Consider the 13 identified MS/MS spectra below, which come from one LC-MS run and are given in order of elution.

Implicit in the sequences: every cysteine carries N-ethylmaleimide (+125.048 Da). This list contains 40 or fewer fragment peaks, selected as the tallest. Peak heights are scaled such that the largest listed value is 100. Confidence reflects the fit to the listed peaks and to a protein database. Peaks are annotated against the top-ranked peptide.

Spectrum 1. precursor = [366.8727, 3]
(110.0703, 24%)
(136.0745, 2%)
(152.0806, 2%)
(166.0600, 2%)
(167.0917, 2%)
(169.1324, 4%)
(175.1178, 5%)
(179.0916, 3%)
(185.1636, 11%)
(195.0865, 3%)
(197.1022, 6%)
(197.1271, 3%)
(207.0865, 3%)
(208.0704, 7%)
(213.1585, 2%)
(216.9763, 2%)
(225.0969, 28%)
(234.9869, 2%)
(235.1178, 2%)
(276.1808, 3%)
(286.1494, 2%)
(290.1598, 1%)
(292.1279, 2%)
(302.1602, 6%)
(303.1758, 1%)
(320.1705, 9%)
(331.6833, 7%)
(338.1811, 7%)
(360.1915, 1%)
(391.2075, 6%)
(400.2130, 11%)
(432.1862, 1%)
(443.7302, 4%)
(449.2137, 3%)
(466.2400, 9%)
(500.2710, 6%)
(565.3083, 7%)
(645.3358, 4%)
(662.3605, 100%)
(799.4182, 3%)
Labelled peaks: [(110.0703, "imm. H"), (136.0745, "imm. Y"), (169.1324, "int(PV-28)"), (175.1178, "y1"), (185.1636, "a2"), (197.1022, "int(SH-28)"), (197.1271, "int(PV)"), (207.0865, "int(SH-18)"), (213.1585, "b2"), (225.0969, "int(SH)"), (235.1178, "int(HP)"), (286.1494, "y2-17"), (292.1279, "int(YQ)"), (303.1758, "y2"), (320.1705, "int(LSH-18)"), (331.6833, "y5^2"), (338.1811, "int(LSH)"), (360.1915, "int(PVY)"), (400.2130, "y6^2"), (443.7302, "y7^2"), (449.2137, "y3-17"), (466.2400, "y3"), (500.2710, "y8^2"), (565.3083, "y4"), (645.3358, "y5-17"), (662.3605, "y5"), (799.4182, "y6")]
Candidate: VLSHPVYQR
Confidence: very strong
Mods: none | Share of listed intensity explained: 87% | Backbone bonds with an ion: 8 of 8 | Peptide ends: one end was not made by the enzyme

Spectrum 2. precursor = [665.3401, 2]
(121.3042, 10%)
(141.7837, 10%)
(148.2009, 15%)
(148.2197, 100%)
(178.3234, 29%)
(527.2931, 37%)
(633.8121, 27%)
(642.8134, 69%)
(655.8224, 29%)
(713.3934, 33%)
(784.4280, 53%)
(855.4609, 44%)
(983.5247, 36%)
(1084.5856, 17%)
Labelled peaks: [(527.2931, "y5"), (713.3934, "y7"), (784.4280, "y8"), (855.4609, "y9"), (983.5247, "y11")]
Candidate: SSATGAAASVPTGPR
Confidence: strong
Mods: none | Share of listed intensity explained: 40% | Backbone bonds with an ion: 5 of 14 | Peptide ends: one end was not made by the enzyme

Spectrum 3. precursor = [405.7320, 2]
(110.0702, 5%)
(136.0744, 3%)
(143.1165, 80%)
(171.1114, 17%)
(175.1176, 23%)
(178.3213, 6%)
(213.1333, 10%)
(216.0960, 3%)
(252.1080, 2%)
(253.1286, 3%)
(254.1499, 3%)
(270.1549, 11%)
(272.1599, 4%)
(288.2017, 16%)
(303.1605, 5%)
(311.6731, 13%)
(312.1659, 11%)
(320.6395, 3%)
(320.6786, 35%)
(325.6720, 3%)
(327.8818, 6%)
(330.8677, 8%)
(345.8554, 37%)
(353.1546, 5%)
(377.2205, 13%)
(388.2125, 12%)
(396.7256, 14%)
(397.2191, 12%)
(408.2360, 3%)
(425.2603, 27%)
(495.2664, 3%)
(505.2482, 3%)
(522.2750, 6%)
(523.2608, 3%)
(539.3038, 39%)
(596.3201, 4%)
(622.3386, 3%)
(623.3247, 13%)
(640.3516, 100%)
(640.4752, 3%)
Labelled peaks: [(110.0702, "imm. H"), (143.1165, "a2"), (171.1114, "b2"), (175.1176, "y1"), (216.0960, "int(TN)"), (252.1080, "int(NH)"), (253.1286, "b5-18^2"), (254.1499, "b3-18"), (270.1549, "y4^2"), (272.1599, "b3"), (288.2017, "y2"), (311.6731, "y5-18^2"), (312.1659, "y5-17^2"), (320.6786, "y5^2"), (353.1546, "int(TNH)"), (377.2205, "y6^2"), (396.7256, "parent-18^2"), (397.2191, "parent-17^2"), (408.2360, "y3-17"), (425.2603, "y3"), (495.2664, "a5"), (505.2482, "b5-18"), (522.2750, "y4-17"), (523.2608, "b5"), (539.3038, "y4"), (622.3386, "y5-18"), (623.3247, "y5-17"), (640.3516, "y5")]
Candidate: GLTNHIR
Confidence: very strong
Mods: none | Share of listed intensity explained: 82% | Backbone bonds with an ion: 6 of 6 | Peptide ends: one end was not made by the enzyme

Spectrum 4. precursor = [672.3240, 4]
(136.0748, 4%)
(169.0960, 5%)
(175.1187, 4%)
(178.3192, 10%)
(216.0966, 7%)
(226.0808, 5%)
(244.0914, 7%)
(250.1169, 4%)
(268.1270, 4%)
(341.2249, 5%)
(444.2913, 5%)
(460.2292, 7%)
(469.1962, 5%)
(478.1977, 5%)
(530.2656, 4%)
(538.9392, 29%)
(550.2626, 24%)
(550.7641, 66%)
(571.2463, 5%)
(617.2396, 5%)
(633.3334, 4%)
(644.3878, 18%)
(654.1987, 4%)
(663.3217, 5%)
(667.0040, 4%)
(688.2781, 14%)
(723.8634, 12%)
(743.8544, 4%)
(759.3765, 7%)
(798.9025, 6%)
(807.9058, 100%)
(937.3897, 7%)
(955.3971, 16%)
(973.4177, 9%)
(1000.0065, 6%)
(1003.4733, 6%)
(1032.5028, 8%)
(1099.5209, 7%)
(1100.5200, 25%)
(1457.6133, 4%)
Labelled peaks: [(169.0960, "int(AP)"), (538.9392, "y15^3"), (617.2396, "b6"), (667.0040, "y19^3"), (688.2781, "b7"), (723.8634, "y13^2"), (759.3765, "y14^2"), (798.9025, "y15-18^2"), (807.9058, "y15^2"), (955.3971, "b10-18"), (973.4177, "b10"), (1000.0065, "y19^2"), (1032.5028, "y9")]
Candidate: PSSTDEAPSTVPAATELSTSSTHERK
Confidence: strong
Mods: none | Share of listed intensity explained: 47% | Backbone bonds with an ion: 7 of 25

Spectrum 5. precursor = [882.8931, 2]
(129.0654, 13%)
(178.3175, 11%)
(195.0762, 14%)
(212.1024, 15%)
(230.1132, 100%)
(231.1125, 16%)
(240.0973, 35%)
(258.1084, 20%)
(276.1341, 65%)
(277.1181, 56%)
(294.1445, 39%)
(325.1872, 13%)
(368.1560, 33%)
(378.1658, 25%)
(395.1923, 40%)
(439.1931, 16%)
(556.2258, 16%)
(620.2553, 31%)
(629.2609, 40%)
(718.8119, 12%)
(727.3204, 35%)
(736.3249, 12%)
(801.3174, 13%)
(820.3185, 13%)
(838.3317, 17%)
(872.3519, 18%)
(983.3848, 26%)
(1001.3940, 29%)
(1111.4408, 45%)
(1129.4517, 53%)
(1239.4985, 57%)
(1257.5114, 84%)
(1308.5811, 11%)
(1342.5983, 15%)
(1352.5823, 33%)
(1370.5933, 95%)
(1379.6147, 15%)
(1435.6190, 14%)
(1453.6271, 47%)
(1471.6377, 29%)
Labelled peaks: [(230.1132, "a2"), (240.0973, "b2-18"), (258.1084, "b2"), (276.1341, "y2-18"), (277.1181, "y2-17"), (294.1445, "y2"), (368.1560, "b3-18"), (378.1658, "y3-17"), (395.1923, "y3"), (439.1931, "b4-18"), (556.2258, "b9-18^2"), (620.2553, "b10-18^2"), (629.2609, "b10^2"), (727.3204, "b12-18^2"), (736.3249, "b12^2"), (820.3185, "b7-18"), (838.3317, "b7"), (983.3848, "b8-18"), (1001.3940, "b8"), (1111.4408, "b9-18"), (1129.4517, "b9"), (1239.4985, "b10-18"), (1257.5114, "b10"), (1308.5811, "y10"), (1342.5983, "a11"), (1352.5823, "b11-18"), (1370.5933, "b11"), (1379.6147, "y11"), (1453.6271, "b12-18"), (1471.6377, "b12")]
Candidate: EQQADEHYQQITQF
Confidence: very strong
Mods: none | Share of listed intensity explained: 89% | Backbone bonds with an ion: 9 of 13 | Peptide ends: one end was not made by the enzyme

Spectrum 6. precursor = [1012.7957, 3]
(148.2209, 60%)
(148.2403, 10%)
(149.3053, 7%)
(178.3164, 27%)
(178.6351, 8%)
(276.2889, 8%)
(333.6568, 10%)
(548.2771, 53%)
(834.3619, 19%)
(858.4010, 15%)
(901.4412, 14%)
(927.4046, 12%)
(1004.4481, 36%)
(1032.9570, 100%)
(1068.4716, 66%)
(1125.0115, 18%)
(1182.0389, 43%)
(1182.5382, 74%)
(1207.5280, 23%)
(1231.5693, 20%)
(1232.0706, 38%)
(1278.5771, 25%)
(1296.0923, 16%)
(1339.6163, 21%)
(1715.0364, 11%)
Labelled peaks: [(548.2771, "y6"), (834.3619, "y10"), (901.4412, "b9"), (927.4046, "y21^2"), (1004.4481, "y23^2"), (1032.9570, "y24^2"), (1068.4716, "y25^2"), (1125.0115, "y26^2"), (1182.0389, "y27^2"), (1182.5382, "y27^2+i"), (1207.5280, "y15"), (1231.5693, "y28^2"), (1232.0706, "y28^2+i"), (1278.5771, "y16")]
Candidate: SANSSQVNLAGPGGYFAHAGGSTAGGGN(+0.98)GTGSAR
Confidence: strong
Mods: deamidation on N28 | Share of listed intensity explained: 73% | Backbone bonds with an ion: 11 of 33

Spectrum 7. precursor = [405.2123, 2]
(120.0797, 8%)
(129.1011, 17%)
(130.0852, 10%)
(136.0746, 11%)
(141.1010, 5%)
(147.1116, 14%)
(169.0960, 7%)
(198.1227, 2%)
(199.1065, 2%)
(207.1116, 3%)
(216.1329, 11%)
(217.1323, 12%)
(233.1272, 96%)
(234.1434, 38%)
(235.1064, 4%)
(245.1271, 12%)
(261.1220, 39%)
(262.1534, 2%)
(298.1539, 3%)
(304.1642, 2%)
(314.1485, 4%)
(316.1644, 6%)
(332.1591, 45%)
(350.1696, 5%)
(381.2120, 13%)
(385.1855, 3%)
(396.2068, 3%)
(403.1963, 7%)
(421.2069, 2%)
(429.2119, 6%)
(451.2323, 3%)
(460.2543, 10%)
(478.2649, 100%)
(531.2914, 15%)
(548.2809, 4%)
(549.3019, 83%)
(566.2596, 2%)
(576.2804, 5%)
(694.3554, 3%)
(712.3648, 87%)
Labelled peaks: [(120.0797, "imm. F"), (129.1011, "y1-18"), (130.0852, "y1-17"), (136.0746, "imm. Y"), (141.1010, "int(AP-28)"), (147.1116, "y1"), (169.0960, "int(AP)"), (207.1116, "int(YA-28)"), (216.1329, "y2-18"), (217.1323, "int(PF-28)"), (233.1272, "a2"), (234.1434, "y2"), (235.1064, "int(YA)"), (245.1271, "int(PF)"), (261.1220, "b2"), (304.1642, "a3"), (314.1485, "b3-18"), (316.1644, "int(APF)"), (332.1591, "b3"), (381.2120, "y3"), (396.2068, "parent-18^2"), (403.1963, "int(APFS)"), (429.2119, "b4"), (460.2543, "y4-18"), (478.2649, "y4"), (531.2914, "y5-18"), (548.2809, "a5"), (549.3019, "y5"), (576.2804, "b5"), (694.3554, "y6-18"), (712.3648, "y6")]
Candidate: PYAPFSK
Confidence: very strong
Mods: none | Share of listed intensity explained: 97% | Backbone bonds with an ion: 6 of 6 | Peptide ends: one end was not made by the enzyme

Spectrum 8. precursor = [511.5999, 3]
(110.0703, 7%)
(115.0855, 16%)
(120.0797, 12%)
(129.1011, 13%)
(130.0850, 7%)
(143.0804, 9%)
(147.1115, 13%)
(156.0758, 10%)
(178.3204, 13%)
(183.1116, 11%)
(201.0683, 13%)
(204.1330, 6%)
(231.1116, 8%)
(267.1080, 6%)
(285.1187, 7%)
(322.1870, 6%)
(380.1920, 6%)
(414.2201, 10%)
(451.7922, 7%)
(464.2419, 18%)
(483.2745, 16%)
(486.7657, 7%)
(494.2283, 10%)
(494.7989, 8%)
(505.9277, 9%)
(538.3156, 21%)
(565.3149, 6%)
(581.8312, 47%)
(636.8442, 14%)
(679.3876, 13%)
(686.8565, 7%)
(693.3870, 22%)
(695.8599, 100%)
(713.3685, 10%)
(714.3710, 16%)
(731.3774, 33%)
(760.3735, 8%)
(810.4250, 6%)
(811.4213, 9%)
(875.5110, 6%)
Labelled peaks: [(115.0855, "a2"), (120.0797, "imm. F"), (129.1011, "y1-18"), (130.0850, "y1-17"), (143.0804, "b2"), (147.1115, "y1"), (204.1330, "y2"), (464.2419, "y12^3"), (494.7989, "y9^2"), (505.9277, "parent-17^3"), (538.3156, "y10^2"), (581.8312, "y11^2"), (686.8565, "y12-18^2"), (695.8599, "y12^2"), (731.3774, "y13^2"), (875.5110, "y8")]
Candidate: AACSSLTRPFGLGK
Confidence: very strong
Mods: only the fixed ones | Share of listed intensity explained: 58% | Backbone bonds with an ion: 8 of 13 | Peptide ends: one end was not made by the enzyme

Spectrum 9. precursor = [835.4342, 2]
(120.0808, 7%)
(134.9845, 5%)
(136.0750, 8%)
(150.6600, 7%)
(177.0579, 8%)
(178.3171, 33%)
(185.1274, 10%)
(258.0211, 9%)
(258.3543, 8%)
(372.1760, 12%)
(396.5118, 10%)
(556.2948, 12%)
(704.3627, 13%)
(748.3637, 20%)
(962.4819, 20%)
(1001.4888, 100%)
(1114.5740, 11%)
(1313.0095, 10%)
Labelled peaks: [(185.1274, "b2"), (372.1760, "int(IEE)"), (556.2948, "b5"), (704.3627, "y7"), (1001.4888, "y10"), (1114.5740, "y11")]
Candidate: ALIEEIPAEGSQDGLK
Confidence: strong
Mods: none | Share of listed intensity explained: 52% | Backbone bonds with an ion: 4 of 15 | Peptide ends: one end was not made by the enzyme

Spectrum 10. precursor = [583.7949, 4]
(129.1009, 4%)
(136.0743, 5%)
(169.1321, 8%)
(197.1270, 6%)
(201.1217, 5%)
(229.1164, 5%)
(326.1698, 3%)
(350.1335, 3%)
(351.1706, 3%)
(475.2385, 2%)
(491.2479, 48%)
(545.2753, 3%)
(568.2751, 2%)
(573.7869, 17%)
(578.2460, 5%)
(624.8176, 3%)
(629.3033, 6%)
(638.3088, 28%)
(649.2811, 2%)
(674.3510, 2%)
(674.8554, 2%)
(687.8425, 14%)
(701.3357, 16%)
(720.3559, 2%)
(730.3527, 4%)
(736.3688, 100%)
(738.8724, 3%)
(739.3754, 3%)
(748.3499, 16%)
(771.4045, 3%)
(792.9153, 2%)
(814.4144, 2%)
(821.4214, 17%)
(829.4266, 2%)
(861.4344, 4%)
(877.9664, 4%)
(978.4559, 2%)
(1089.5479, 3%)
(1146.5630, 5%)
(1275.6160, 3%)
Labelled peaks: [(136.0743, "imm. Y"), (169.1321, "int(PV-28)"), (197.1270, "int(PV)"), (201.1217, "a2"), (229.1164, "b2"), (326.1698, "int(PVE)"), (350.1335, "int(ADY)"), (351.1706, "y5^2"), (475.2385, "y3"), (491.2479, "y12^3"), (545.2753, "y8^2"), (573.7869, "y9^2"), (578.2460, "b5"), (629.3033, "y10-18^2"), (638.3088, "y10^2"), (687.8425, "y11^2"), (701.3357, "y5"), (720.3559, "a7"), (736.3688, "y12^2"), (748.3499, "b7"), (792.9153, "y13^2"), (821.4214, "y14^2"), (829.4266, "y6"), (861.4344, "b8"), (877.9664, "y15^2"), (1089.5479, "y8"), (1146.5630, "y9"), (1275.6160, "y10")]
Candidate: VQ(+0.98)ADYLGLPVEGPYKPEHYR
Confidence: very strong
Mods: deamidation on Q2 | Share of listed intensity explained: 91% | Backbone bonds with an ion: 12 of 19

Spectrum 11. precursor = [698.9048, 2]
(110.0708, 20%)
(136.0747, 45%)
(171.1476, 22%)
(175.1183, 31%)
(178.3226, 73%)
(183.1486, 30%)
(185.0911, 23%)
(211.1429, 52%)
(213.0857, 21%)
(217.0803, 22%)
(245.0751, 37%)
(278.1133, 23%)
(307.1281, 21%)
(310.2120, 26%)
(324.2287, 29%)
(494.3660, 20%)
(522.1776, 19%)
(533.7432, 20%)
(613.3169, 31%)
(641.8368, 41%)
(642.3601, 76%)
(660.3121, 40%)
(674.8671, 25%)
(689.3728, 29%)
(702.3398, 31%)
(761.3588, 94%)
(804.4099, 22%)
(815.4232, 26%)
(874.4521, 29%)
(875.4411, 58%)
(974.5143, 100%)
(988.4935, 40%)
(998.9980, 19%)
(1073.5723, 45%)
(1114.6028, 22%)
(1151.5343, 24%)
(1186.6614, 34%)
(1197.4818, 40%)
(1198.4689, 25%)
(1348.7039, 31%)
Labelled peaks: [(183.1486, "a2"), (211.1429, "b2"), (310.2120, "int(PLV)"), (324.2287, "b3"), (642.3601, "y12^2"), (689.3728, "y6"), (804.4099, "y7"), (875.4411, "y8"), (974.5143, "y9"), (1073.5723, "y10"), (1186.6614, "y11")]
Candidate: IPLVVADNVESIK
Confidence: very strong
Mods: none | Share of listed intensity explained: 35% | Backbone bonds with an ion: 7 of 12 | Peptide ends: one end was not made by the enzyme

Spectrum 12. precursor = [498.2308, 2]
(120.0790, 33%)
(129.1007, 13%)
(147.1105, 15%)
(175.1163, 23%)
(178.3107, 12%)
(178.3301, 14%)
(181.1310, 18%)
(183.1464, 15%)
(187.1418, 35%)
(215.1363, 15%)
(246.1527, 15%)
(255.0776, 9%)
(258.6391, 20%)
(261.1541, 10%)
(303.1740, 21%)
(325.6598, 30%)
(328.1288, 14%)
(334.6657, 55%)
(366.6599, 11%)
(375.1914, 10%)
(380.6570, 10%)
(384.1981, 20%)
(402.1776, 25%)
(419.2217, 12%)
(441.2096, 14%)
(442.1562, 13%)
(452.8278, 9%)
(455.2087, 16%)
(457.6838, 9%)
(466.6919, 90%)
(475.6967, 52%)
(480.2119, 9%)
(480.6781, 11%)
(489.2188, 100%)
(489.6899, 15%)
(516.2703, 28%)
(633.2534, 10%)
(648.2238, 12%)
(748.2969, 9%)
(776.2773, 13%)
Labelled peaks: [(175.1163, "y1"), (246.1527, "y2"), (303.1740, "y3"), (325.6598, "y6-18^2"), (328.1288, "b2"), (334.6657, "y6^2"), (375.1914, "y7-18^2"), (384.1981, "y7^2"), (441.2096, "b3"), (442.1562, "y4"), (489.2188, "parent-18^2")]
Candidate: CVLLDGAR + an aluminium ion in place of three protons (+23.958 Da) (site open)
Confidence: strong

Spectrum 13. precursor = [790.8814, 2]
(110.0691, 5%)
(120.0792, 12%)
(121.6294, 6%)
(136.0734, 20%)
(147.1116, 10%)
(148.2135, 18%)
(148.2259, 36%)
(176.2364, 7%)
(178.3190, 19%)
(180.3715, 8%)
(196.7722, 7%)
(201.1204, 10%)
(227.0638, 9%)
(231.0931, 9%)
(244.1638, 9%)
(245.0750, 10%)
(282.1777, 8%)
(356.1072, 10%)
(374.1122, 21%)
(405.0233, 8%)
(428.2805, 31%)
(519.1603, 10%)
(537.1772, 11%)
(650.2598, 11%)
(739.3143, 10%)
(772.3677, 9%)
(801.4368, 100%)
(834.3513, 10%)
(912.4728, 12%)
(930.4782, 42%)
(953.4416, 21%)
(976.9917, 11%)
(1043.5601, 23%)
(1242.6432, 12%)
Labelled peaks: [(120.0792, "imm. F"), (136.0734, "imm. Y"), (147.1116, "y1"), (227.0638, "b2-18"), (245.0750, "b2"), (282.1777, "int(PAI)"), (356.1072, "b3-18"), (374.1122, "b3"), (428.2805, "y4"), (519.1603, "b4-18"), (537.1772, "b4"), (650.2598, "b5"), (801.4368, "y7"), (912.4728, "y8-18"), (930.4782, "y8"), (1043.5601, "y9")]
Candidate: EDEYLEPFEPAIK with an M+1 precursor
Confidence: very strong
Mods: none | Share of listed intensity explained: 61% | Backbone bonds with an ion: 7 of 12

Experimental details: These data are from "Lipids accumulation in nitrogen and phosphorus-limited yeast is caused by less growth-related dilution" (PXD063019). Species in the dataset: Yarrowia lipolytica and Rhodotorula toruloides. Recorded for this sample: strain: IFO0880; material: cells; method: label-free data-dependent acquisition, Orbitrap Fusion Lumos. For digestion, trypsin was used. The data were collected using HCD fragmentation.